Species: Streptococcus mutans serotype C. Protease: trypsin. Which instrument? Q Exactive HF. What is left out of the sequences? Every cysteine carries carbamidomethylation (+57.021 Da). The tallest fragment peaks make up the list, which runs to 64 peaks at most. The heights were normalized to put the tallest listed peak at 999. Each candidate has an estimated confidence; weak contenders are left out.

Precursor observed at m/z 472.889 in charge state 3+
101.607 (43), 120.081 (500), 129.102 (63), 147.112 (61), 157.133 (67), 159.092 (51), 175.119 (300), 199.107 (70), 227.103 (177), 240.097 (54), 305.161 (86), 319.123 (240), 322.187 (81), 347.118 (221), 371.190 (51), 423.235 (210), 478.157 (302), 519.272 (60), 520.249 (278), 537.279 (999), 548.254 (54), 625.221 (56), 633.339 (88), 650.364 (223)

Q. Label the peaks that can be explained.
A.
- imm F, 120.081
- imm W, 159.092
- y1, 175.119
- y2-NH3, 305.161
- a2, 319.123
- y2, 322.187
- b2, 347.118
- y3, 423.235
- b3, 478.157
- y4-H2O, 519.272
- y4-NH3, 520.249
- y4, 537.279
- b4, 625.221
- y5-NH3, 633.339
- y5, 650.364

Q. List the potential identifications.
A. CWMFAALNTFR - 99%

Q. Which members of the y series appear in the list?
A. y1, y2, y3, y4 and y5.